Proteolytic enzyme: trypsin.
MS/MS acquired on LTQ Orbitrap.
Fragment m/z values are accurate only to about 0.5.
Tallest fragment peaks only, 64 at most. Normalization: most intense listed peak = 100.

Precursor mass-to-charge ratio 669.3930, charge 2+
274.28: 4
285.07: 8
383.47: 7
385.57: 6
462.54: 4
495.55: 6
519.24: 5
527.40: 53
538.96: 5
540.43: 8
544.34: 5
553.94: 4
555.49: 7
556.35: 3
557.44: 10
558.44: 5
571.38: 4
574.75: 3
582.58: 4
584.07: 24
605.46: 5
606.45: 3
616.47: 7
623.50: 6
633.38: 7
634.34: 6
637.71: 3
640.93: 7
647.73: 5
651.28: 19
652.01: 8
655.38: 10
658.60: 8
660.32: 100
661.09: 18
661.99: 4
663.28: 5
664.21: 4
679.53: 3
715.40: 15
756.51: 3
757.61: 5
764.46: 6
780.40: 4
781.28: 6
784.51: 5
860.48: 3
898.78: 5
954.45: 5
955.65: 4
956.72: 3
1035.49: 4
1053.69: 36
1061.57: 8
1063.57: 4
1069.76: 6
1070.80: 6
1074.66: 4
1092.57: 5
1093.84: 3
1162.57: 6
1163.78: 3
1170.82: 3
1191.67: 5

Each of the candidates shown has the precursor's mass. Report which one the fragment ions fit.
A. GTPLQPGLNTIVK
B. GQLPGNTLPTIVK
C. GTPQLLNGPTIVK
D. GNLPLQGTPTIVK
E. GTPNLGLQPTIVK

D fits best.

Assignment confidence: 99%
Fragment ions: p-H2O^2 at 660.32; y10^2 at 527.40; y10 at 1053.69; y11^2 at 584.07; y7 at 715.40; y5 at 557.44; y6 at 658.60; b3 at 285.07; y5-NH3 at 540.43; b6 at 623.50; b8-NH3 at 764.46; b5 at 495.55; b12 at 1191.67; b6-H2O at 605.46; b11 at 1092.57; b11-H2O at 1074.66; b9-H2O at 860.48